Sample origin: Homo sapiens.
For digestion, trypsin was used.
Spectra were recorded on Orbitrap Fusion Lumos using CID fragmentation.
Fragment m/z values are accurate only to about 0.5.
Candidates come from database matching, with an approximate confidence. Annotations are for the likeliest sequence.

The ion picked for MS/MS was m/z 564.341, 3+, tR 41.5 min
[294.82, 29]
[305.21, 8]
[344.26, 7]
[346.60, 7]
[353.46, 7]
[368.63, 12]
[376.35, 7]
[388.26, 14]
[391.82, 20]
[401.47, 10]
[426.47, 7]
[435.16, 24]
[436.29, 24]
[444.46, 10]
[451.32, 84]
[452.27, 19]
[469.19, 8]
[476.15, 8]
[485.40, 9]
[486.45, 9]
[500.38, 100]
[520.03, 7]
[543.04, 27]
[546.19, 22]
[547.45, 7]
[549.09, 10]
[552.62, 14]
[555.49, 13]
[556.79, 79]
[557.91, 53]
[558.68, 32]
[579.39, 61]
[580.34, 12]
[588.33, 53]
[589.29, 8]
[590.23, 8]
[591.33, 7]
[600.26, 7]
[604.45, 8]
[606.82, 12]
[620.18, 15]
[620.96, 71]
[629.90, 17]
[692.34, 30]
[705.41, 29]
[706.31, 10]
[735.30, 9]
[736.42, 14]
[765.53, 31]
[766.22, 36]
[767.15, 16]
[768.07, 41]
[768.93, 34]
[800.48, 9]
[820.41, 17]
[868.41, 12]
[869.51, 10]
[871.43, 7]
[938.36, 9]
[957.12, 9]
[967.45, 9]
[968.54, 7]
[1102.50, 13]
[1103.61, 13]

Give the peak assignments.
451.32 y(1) +K(+304.21) | 579.39 y(2) +Q | 692.34 y(3) +L | 346.60 y(3)^2+ | 820.41 y(4) +Q | 546.19 y(7)^2+ +SIA | 600.26 b(3) +(+304.21)-SAH | 344.26 b(4)^2+ +S | 800.48 b(5) +I | 871.43 b(6) +A | 436.29 b(6)^2+ | 500.38 b(7)^2+ +Q | 556.79 b(8)^2+ +L | 620.96 b(9)^2+ +Q | 435.16 a(2) | 452.27 y(1) isotope | 580.34 y(2) isotope

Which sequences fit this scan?
(+304.21)-SAHSIAQLQK(+304.21)
Assignment confidence: very strong, 99%

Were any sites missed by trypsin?
Missed sites: 0.